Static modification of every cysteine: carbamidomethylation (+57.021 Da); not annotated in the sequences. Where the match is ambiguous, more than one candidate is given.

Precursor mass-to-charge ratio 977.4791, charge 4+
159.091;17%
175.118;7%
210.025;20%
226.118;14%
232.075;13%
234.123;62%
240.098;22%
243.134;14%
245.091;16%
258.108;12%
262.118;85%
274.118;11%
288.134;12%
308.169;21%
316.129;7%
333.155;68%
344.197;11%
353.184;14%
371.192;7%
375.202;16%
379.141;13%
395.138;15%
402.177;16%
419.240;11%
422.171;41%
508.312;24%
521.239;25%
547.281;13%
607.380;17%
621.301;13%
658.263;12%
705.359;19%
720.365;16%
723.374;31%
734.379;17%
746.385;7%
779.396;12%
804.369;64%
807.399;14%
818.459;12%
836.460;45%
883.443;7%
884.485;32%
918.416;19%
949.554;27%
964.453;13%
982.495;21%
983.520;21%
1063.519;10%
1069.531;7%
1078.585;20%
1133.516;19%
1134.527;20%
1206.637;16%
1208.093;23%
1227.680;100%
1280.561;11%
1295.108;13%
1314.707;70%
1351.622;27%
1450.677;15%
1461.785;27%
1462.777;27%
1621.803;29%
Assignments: y6 804.369 | b8 836.460 | y3 422.171 | b7 723.374 | y11 1351.622 | b9 949.554 | y4 521.239 | b3 308.169 | y9 isotope 1134.527 | b10 1078.585 | y7 918.416 | y9 1133.516 | b7-H2O 705.359 | immonium W 159.091 | b11 1206.637 | y12 1450.677 | b7-H2O^2 353.184 | int PWVCD 658.263 | b8-H2O 818.459 | y10 1280.561 | int LEQ 371.192
Peptide call: LGHISNTLLEQLSSPQTSNHLWVAFSQNPWVCDK
Confidence: 90%
Other candidates: none close
Monoisotopic mass: 3905.9159 Da
Mass error: -7.3 ppm
Cleavages seen: 14 of 33
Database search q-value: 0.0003
Observed mass: 3905.887 Da
Order not fixed by the main ion series: L1-H3, I4-T7, L12-W22, S26-Q27, P29-W30, C32-K34

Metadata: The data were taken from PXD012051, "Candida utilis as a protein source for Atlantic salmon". Species sampled: Salmo salar. Recorded for this sample: material: blood plasma. Peptides were produced with trypsin as the protease. Data acquired on Q Exactive.